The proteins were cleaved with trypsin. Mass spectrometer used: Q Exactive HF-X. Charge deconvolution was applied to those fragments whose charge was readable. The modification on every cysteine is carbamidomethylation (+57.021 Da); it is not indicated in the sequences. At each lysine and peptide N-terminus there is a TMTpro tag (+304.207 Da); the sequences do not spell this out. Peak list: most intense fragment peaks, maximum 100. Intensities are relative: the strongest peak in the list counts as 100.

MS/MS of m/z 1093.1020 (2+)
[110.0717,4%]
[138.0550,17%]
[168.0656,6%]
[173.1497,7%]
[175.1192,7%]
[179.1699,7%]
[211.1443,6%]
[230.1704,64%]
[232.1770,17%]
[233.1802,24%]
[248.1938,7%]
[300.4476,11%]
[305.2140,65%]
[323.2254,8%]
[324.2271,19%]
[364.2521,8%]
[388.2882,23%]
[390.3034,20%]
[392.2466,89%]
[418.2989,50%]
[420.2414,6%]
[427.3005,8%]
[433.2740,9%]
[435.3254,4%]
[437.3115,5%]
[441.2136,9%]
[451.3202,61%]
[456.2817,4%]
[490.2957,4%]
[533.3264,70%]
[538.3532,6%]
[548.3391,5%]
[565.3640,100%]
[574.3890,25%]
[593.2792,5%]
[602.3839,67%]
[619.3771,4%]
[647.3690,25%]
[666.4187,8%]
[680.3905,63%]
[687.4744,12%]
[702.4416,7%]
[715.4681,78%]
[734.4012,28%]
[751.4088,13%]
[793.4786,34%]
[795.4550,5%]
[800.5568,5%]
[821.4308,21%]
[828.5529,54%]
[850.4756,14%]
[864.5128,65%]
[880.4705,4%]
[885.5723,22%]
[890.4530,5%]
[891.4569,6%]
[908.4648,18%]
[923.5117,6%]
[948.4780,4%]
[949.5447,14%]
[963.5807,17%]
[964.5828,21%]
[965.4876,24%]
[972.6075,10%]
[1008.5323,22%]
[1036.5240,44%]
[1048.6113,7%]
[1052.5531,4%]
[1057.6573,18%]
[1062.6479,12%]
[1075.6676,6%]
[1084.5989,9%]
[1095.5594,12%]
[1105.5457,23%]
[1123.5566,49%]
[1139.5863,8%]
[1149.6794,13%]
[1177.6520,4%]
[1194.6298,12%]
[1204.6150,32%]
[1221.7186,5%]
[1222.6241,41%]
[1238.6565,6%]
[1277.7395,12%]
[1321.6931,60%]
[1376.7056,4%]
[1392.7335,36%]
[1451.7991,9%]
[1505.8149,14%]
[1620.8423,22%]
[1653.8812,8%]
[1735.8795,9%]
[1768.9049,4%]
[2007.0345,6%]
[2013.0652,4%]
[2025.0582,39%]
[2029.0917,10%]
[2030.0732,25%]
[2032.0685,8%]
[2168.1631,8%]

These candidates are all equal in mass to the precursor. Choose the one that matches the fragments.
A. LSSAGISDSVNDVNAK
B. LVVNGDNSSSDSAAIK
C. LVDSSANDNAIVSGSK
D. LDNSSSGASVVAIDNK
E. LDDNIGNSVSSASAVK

D (LDNSSSGASVVAIDNK). Totals of matched b and y ions: 2 for A, 2 for B, 3 for C, 24 for D and 3 for E.

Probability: 99%
Assigned peaks:
- y1, 451.3202
- y2, 565.3640
- y3, 680.3905
- y4, 793.4786
- y5, 864.5128
- y6, 963.5807
- y7, 1062.6479
- y8, 1149.6794
- y10, 1277.7395
- y12, 1451.7991
- b1, 418.2989
- b2, 533.3264
- b3, 647.3690
- b4, 734.4012
- b5, 821.4308
- b6, 908.4648
- b7, 965.4876
- b8, 1036.5240
- b9, 1123.5566
- b10, 1222.6241
- b11, 1321.6931
- b12, 1392.7335
- b13, 1505.8149
- b14, 1620.8423
- y2-NH3, 548.3391
- b6-H2O, 890.4530
- b9-H2O, 1105.5457
- b10-H2O, 1204.6150
- a1, 390.3034
- a3, 619.3771
- a6, 880.4705
- a8, 1008.5323
- a9, 1095.5594
- a10, 1194.6298
- parent-NH3^2, 1084.5989
- tag ion, 305.2140